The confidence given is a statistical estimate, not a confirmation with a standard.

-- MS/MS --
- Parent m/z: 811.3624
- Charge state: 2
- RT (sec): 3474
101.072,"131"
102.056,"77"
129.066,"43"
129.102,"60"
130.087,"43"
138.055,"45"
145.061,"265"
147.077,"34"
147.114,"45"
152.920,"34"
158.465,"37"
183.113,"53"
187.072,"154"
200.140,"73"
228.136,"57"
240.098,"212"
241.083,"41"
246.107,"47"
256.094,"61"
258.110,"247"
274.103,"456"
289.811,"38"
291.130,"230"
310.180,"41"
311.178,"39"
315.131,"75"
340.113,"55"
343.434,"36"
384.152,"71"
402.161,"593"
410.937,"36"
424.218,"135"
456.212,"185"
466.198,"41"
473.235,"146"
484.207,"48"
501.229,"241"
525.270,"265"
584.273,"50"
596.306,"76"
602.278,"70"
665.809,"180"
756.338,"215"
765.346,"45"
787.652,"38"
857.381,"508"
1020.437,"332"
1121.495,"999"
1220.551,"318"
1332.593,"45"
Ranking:
* SGEQVTYTC[+57.0215]ATNYK (confident)
PTMs: carbamidomethylation on C9
Elemental formula: C68H104N18O26S
Share of listed intensity explained: 86%
Bonds covered: 12 of 13
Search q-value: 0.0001
Order not fixed by the main ion series: S1-G2
Peak identities: [(147.114, "y1"), (310.180, "y2"), (424.218, "y3"), (525.270, "y4"), (596.306, "y5"), (756.338, "y6"), (857.381, "y7"), (1020.437, "y8"), (1121.495, "y9"), (1220.551, "y10"), (145.061, "b2"), (274.103, "b3"), (402.161, "b4"), (501.229, "b5"), (602.278, "b6"), (765.346, "b7"), (129.102, "y1-H2O"), (130.087, "y1-NH3"), (665.809, "y11-H2O(2+)"), (256.094, "b3-H2O"), (384.152, "b4-H2O"), (484.207, "b5-NH3"), (584.273, "b6-H2O"), (246.107, "a3"), (473.235, "a5"), (187.072, "internal GE"), (200.140, "internal QV-CO"), (228.136, "internal QV"), (240.098, "internal EQ-H2O"), (258.110, "internal EQ"), (315.131, "internal GEQ"), (101.072, "imm. Q"), (102.056, "imm. E")]

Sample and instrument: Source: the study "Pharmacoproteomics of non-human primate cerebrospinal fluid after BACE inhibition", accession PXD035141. Species sampled: Macaca mulatta. Recorded for this sample: material: cerebrospinal fluid. Proteins were cut into peptides with trypsin. Recorded with HCD fragmentation (instrument: Q Exactive).